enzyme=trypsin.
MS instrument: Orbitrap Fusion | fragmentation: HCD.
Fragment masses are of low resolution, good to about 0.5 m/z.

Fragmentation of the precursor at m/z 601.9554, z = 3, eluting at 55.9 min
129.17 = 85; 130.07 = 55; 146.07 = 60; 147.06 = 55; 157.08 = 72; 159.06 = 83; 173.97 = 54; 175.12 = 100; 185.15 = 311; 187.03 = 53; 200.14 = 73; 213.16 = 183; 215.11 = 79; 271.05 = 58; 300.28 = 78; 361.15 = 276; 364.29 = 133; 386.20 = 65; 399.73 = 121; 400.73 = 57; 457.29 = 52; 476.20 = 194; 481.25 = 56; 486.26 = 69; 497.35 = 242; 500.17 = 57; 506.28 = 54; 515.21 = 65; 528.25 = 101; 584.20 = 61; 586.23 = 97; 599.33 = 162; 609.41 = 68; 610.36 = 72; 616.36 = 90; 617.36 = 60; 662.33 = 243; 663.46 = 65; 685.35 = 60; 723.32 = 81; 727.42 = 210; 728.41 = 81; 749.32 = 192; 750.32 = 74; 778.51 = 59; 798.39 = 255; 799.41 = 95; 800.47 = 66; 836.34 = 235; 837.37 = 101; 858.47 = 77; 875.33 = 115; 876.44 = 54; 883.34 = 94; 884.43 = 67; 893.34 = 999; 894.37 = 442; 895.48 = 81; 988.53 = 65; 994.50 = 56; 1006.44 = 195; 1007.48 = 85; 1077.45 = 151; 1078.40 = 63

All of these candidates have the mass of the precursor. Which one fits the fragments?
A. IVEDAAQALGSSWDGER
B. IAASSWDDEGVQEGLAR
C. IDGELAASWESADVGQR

A
Matched b and y ions by option: 15 for A, 3 for B and 3 for C.

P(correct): 99%
Peak assignments:
| m/z | ion |
|---|---|
| 175.12 | y1+ |
| 361.15 | y3+ |
| 476.20 | y4+ |
| 662.33 | y5+ |
| 749.32 | y6+ |
| 836.34 | y7+ |
| 893.34 | y8+ |
| 1006.44 | y9+ |
| 1077.45 | y10+ |
| 213.16 | b2+ |
| 457.29 | b4+ |
| 528.25 | b5+ |
| 599.33 | b6+ |
| 727.42 | b7+ |
| 364.29 | b7++ |
| 798.39 | b8+ |
| 399.73 | b8++ |
| 157.08 | y1-H2O+ |
| 875.33 | y8-H2O+ |
| 185.15 | a2+ |
| 723.32 | y14-NH3++ or y14-H2O++ |
| 159.06 | W immonium |
| 663.46 | y5+ isotope |
| 728.41 | b7+ isotope |
| 750.32 | y6+ isotope |
| 799.41 | b8+ isotope |
| 837.37 | y7+ isotope |
| 876.44 | y8-H2O+ isotope |
| 894.37 | y8+ isotope |
| 1007.48 | y9+ isotope |
| 1078.40 | y10+ isotope |